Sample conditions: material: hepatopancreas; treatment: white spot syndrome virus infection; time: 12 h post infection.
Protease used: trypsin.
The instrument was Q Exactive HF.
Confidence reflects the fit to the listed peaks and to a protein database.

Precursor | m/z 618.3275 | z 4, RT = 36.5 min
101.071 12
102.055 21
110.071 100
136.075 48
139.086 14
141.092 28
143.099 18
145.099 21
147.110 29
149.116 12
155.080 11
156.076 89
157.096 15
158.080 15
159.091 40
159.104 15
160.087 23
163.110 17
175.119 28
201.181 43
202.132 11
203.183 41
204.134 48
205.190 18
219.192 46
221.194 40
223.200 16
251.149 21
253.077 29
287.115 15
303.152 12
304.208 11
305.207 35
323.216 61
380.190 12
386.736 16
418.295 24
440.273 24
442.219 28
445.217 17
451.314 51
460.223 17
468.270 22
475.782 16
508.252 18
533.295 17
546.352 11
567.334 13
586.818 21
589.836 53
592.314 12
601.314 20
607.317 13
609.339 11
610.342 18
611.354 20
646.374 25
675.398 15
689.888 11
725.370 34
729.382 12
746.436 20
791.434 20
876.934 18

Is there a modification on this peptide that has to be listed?
Yes, the peptide is modified: an iTRAQ 8-plex tag on K18.

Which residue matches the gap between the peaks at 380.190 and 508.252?
The residue mass of glutamine (Q) is 128.059, which matches the gap of 128.062.

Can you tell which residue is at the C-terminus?
Residue: lysine (K).

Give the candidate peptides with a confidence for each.
  IHEQVQENNSIIDDLDRK[iTRAQ8plex], 0.99

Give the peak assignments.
[(101.071, "immonium Q"), (102.055, "immonium E"), (110.071, "immonium H"), (251.149, "b2"), (304.208, "y2^2"), (380.190, "b3"), (451.314, "y1"), (475.782, "y5^2"), (508.252, "b4"), (533.295, "y6^2"), (589.836, "y7^2"), (607.317, "b5"), (646.374, "y8^2"), (689.888, "y9^2")]

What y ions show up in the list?
y1, y2, y5, y6, y7, y8 and y9.

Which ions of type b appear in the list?
b2, b3, b4 and b5.

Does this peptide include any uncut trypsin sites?
1 found, after R17.